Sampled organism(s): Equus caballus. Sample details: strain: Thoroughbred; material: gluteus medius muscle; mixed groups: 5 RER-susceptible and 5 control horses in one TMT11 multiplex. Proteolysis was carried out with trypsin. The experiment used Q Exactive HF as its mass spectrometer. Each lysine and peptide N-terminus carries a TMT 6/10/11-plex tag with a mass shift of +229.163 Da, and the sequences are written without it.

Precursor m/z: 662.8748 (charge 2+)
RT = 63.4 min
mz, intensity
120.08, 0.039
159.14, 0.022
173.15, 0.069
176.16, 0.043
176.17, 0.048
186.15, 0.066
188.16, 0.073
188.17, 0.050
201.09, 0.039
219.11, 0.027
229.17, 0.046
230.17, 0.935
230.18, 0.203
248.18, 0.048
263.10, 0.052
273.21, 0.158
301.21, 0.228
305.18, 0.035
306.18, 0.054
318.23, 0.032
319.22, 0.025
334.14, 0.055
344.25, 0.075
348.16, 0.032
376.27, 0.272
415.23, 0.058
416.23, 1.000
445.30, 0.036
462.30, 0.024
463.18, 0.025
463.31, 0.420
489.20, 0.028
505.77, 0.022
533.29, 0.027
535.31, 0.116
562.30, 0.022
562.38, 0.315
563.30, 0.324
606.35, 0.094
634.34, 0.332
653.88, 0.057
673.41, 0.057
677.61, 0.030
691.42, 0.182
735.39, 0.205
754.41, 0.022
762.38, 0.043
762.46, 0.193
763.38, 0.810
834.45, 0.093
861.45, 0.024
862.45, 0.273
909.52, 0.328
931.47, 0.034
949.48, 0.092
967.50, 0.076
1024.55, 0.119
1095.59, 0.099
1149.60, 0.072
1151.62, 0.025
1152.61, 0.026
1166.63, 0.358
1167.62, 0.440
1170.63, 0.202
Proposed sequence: ADFAEVSK
P(correct): 99%
Modified residues: only the fixed ones
Theoretical neutral mass: 1323.7440 Da
Mass error: -6.8 ppm
Matched intensity: 74%
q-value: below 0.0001
Protein match: Albumin (ALB, P35747)
Protein positions: 249-256
Taxon: Equus caballus
Order not shown by the fragments: none
Ions assigned: 120.08: immonium F, 201.09: int. AE, 219.11: int. FA, 230.17: tag ion, 263.10: int. DF, 273.21: a1, 301.21: b1, 334.14: int. DFA, 348.16: int. FAE, 376.27: y1, 416.23: b2, 445.30: y2-H2O, 463.18: int. DFAE, 463.31: y2, 535.31: a3, 562.38: y3, 563.30: b3, 606.35: a4, 634.34: b4, 653.88: p-H2O++, 673.41: y4-H2O, 691.42: y4, 735.39: a5, 762.46: y5, 763.38: b5, 834.45: a6, 862.45: b6, 909.52: y6, 931.47: b7-H2O, 949.48: b7, 1024.55: y7